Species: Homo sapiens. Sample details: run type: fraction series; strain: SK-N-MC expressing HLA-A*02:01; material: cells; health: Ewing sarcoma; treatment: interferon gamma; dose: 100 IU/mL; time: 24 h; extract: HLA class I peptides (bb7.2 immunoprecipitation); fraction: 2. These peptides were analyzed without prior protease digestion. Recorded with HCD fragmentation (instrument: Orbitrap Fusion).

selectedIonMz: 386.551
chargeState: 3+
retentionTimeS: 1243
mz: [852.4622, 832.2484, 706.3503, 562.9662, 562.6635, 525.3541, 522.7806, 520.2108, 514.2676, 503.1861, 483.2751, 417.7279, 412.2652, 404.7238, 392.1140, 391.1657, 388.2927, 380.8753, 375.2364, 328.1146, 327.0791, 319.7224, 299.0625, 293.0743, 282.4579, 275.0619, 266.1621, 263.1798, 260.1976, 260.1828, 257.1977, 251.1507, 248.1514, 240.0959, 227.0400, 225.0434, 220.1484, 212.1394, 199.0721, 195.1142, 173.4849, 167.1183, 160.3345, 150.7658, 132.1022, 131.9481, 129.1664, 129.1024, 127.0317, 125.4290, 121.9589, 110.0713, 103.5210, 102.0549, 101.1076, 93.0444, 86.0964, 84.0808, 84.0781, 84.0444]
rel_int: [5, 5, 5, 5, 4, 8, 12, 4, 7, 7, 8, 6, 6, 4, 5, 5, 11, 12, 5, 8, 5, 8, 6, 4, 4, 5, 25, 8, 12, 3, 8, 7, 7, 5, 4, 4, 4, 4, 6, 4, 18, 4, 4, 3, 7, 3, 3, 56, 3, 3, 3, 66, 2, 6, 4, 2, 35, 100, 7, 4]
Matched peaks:
ion	m/z
y1 +L	132.1022
y2 +K	260.1976
y3 +K	388.2927
y4 +H	525.3541
y4++	263.1798
y5++ +L	319.7224
b3 +KM[+15.9949]D	391.1657
b4 +E	520.2108
y6-H2O++	375.2364
b2-CH4SO	212.1394
b4-NH3	503.1861
b6-CH4SO	706.3503
a1	101.1076
parent-NH3+++	380.8753
M[+15.9949]DE internal	392.1140
imm E-H2O	84.0444
imm K-NH3	84.0808
imm L/I	86.0964
imm E	102.0549
imm H	110.0713
Sequences that fit:
#1 KM[+15.9949]DELHKKL 99%
Modifications: oxidation on M2; Calculated monoisotopic mass: 1156.6274 Da; Protein match: Mitotic checkpoint serine/threonine-protein kinase BUB1 (BUB1, O43683); Protein positions: 292-300; Species: Homo sapiens